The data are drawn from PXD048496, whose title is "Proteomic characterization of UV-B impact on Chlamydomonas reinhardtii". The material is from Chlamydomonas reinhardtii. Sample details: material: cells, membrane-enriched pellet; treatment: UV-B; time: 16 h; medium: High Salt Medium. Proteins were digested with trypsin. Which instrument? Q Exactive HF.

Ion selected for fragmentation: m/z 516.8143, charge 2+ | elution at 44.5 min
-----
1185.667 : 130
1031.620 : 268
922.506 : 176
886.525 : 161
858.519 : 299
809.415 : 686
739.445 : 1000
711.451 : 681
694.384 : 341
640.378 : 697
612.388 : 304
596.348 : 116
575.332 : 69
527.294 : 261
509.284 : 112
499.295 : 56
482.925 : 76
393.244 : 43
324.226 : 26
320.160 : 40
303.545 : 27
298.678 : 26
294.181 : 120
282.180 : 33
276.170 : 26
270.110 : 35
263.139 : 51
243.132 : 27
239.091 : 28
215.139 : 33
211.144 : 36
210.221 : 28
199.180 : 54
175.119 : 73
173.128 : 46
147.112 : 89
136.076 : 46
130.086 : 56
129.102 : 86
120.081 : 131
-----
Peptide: (fo)-RLQTLVFK, probability 70%
Fragment annotation: 147.112 is y1+, 294.181 is y2+, 393.244 is y3+, 527.294 is b4+, 640.378 is b5+, 739.445 is b6+, 886.525 is b7+, 129.102 is y1-H2O+, 130.086 is y1-NH3+, 276.170 is y2-H2O+, 509.284 is b4-H2O+, 499.295 is a4+, 711.451 is a6+, 858.519 is a7+, 215.139 is internal TL, 120.081 is imm(F)